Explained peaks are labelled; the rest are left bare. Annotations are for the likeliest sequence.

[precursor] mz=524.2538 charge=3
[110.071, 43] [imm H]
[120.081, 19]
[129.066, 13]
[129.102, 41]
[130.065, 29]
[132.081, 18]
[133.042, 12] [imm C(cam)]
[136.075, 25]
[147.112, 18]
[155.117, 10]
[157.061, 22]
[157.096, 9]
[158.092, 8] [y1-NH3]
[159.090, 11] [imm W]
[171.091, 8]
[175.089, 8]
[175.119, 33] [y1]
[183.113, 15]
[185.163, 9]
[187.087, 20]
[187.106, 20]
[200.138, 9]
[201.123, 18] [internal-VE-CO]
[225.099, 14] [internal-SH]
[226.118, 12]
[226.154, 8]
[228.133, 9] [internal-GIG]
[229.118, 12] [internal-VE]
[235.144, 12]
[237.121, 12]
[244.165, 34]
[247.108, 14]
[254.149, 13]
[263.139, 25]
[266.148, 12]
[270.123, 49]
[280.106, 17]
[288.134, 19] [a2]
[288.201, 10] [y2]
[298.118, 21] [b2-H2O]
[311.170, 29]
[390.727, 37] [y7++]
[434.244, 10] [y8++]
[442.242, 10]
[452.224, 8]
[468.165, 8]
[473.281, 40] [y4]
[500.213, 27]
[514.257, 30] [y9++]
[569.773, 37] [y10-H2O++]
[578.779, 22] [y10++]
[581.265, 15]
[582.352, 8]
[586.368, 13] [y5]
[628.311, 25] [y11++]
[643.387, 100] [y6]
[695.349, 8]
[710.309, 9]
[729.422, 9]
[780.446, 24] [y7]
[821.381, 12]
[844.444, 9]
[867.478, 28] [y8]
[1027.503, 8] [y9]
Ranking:
  EWVEC[Carbamidomethyl]SHGIGQIR, probability 0.99
PTMs: carbamidomethylation on C5
Elemental formula: C67H103N21O21S
Bonds covered: 10 of 12
Measured neutral mass: 1569.740 Da
Stretches of unproven order: E1-W2, G10-Q11

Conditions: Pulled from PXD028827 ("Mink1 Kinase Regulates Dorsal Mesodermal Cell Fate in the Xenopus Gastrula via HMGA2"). Sample source (organism): Xenopus tropicalis. Sample details: material: whole embryo lysate, soluble fraction; genotype: mink1 crispant; treatment: Cas9 with mink1 sgRNA injection; time: stage 10. Analysis was carried out on LTQ Orbitrap Elite.